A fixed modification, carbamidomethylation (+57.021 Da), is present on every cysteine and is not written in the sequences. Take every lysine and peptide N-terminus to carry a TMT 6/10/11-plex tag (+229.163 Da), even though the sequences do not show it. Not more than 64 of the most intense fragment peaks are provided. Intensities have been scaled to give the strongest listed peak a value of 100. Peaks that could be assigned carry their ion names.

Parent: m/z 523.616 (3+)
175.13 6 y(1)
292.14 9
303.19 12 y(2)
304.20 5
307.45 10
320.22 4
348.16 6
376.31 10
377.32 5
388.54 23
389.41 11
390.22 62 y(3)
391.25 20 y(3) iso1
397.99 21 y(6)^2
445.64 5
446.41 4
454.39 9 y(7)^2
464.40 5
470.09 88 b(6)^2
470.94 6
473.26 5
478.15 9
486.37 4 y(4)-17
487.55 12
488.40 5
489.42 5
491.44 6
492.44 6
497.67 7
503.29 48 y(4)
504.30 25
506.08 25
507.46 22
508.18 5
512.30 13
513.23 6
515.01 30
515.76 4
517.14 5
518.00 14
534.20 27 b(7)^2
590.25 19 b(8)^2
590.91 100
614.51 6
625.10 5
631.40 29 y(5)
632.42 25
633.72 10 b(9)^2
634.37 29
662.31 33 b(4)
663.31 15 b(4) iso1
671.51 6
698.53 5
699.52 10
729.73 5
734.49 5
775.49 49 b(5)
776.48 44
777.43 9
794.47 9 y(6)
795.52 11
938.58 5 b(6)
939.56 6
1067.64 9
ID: ATMELYQISQR (99%)
Modifications: only the fixed ones | Explained intensity: 44% | Bond coverage: 7 of 10 | Source protein: Interferon-stimulated gene 20 kDa protein (ISG20, Q96AZ6) | Protein positions: 157-167 | Taxon: Homo sapiens | Residues the ladder does not order: A1-E4

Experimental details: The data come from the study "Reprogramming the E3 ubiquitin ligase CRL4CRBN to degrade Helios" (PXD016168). The origin of the sample is Homo sapiens. Recorded for this sample: run type: fraction series; strain: Jurkat; material: cells; health: T-cell acute lymphoblastic leukemia cell line; time: 4 hours; tmt channels: vehicle (DMSO) x3, ALV1 1 µM, ALV2 1 µM; fraction: 15. The peptides result from digestion with trypsin. Mass spectrometer Orbitrap Fusion Lumos, fragmentation CID. Fragment m/z values are accurate only to about 0.5.